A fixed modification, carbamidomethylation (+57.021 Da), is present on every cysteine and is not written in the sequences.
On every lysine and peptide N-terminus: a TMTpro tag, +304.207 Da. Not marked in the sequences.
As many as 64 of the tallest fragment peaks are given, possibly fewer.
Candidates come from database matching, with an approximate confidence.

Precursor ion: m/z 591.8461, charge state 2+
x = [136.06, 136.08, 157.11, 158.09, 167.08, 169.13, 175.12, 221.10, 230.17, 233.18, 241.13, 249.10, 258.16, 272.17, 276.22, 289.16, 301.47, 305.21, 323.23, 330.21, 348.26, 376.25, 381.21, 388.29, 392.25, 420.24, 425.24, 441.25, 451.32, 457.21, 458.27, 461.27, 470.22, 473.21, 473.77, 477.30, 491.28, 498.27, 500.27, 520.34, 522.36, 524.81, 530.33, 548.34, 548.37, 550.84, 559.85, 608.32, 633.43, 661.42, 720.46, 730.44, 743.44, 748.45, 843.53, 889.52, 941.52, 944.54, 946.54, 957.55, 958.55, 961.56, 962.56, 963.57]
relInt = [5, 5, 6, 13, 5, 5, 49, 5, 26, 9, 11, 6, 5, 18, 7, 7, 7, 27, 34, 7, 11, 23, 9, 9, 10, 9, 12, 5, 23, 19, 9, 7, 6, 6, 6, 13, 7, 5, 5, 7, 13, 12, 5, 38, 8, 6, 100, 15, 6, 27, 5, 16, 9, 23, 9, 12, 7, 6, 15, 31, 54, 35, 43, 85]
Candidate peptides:
1) ATAISLM[Oxidation]R (near certain)
PTMs: oxidation on M7; Molecular formula: C44[13C]7H92N12[15N]2O15S; Calculated monoisotopic mass: 1181.6763 Da; Explained intensity: 39%; Cleavages seen: 6 of 7; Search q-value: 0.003; Order not shown by the fragments: L6-M7
Fragment ions:
mz,ion
175.12,y1+
376.25,b1+
477.30,b2+
548.34,b3+
661.42,b4+
748.45,b5+
157.11,y1-H2O+
158.09,y1-NH3+
258.16,y2-CH4SO+
458.27,y4-CH4SO+
743.44,y7-CH4SO+
530.33,b3-H2O+
730.44,b5-H2O+
843.53,b6-H2O+
348.26,a1+
520.34,a3+
633.43,a4+
720.46,a5+
559.85,precursor-CH4SO++
305.21,whole tag

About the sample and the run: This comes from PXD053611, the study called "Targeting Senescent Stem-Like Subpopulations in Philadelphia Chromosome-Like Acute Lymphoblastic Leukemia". The sample analysed here came from Mus musculus. Conditions of this sample: run type: fraction series; material: leukemia cells from xenograft; health: CRLF2-rearranged Ph-like B-cell acute lymphoblastic leukemia; treatment: ruxolitinib in vivo; extract: TiO2 phosphopeptide enrichment; mixed channels: ruxolitinib 0, 3, 7, 28, 56 days in two xenograft models; fraction: 19. Protease for the digest: trypsin. Acquisition: HCD on Q Exactive HF.